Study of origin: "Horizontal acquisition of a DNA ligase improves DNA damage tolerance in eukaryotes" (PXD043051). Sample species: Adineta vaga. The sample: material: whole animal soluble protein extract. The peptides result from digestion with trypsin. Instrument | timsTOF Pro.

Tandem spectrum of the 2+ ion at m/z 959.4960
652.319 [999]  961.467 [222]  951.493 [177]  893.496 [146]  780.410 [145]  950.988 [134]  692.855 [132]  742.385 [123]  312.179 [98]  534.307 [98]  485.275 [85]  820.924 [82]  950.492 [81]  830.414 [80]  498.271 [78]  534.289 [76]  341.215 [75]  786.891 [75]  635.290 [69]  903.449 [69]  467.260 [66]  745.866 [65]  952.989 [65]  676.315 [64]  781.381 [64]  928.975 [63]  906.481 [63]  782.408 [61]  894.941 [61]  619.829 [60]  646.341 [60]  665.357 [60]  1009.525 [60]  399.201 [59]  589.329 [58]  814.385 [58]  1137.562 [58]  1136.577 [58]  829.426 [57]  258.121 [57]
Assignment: IFSSVFTQDLKPENHR 0.99
Molecular formula: C86H132N24O26
Calculated monoisotopic mass: 1916.9745 Da
Mass error: +1.6 ppm
Intensity explained: 57%
Backbone bonds with an ion: 8 of 15
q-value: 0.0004
Peak annotations: 312.179 [y2]; 485.275 [int QDLK]; 534.289 [b5]; 635.290 [y5-NH3]; 652.319 [y5]; 692.855 [y11 2+]; 742.385 [y12 2+]; 780.410 [y6]; 782.408 [b7]; 829.426 [y14 2+]; 893.496 [y7]; 950.492 [precursor-H2O 2+]; 950.988 [precursor-NH3 2+]; 951.493 [precursor-NH3 2+ M+1]; 1136.577 [y9]